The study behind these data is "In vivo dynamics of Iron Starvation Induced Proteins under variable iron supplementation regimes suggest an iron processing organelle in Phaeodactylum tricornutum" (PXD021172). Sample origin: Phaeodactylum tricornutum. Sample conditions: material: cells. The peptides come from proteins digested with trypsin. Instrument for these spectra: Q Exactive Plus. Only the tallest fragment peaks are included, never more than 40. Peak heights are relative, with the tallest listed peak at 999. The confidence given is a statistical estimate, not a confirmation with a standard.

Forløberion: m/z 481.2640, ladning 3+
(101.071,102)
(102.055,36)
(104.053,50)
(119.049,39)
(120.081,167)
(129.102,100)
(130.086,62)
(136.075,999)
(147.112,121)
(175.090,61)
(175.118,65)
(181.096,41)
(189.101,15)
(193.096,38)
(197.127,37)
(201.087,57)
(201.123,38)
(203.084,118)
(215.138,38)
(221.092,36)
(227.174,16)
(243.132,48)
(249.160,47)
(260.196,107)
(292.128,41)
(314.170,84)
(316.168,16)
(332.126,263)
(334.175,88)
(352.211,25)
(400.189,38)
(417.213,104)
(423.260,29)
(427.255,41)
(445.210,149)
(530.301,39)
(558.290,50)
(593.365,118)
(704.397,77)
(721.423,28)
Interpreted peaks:
- y1 +K, 147.112
- y2 +I, 260.196
- y3 +Y, 423.260
- y5 +LG, 593.365
- y6 +Q, 721.423
- b2 +MA, 203.084
- b3 +E, 332.126
- b4 +I, 445.210
- b5 +L, 558.290
- y1-H2O, 129.102
- y1-NH3, 130.086
- y6-NH3, 704.397
- a2, 175.090
- a4, 417.213
- a5, 530.301
- internal-GY-CO, 193.096
- internal-AE, 201.087
- internal-EI-CO, 215.138
- internal-GY, 221.092
- internal-IL, 227.174
- internal-EI, 243.132
- internal-YQ, 292.128
- internal-AEI, 314.170
- internal-LGY, 334.175
- internal-AEIL, 427.255
- immonium Q, 101.071
- immonium E, 102.055
- immonium M, 104.053
- immonium Y, 136.075
Candidate: MAEILYQLGYIK
Assignment confidence: high, 99%
Alternative assignments: -
Chemical formula: C68H108N14O18S
Calculated mass: 1440.7687 Da
Error: +1.0 ppm
Share of listed intensity explained: 85%
Cleavages seen: 9 of 11
Protein: Rubisco expression protein (cbbX, A0A6B9XT36)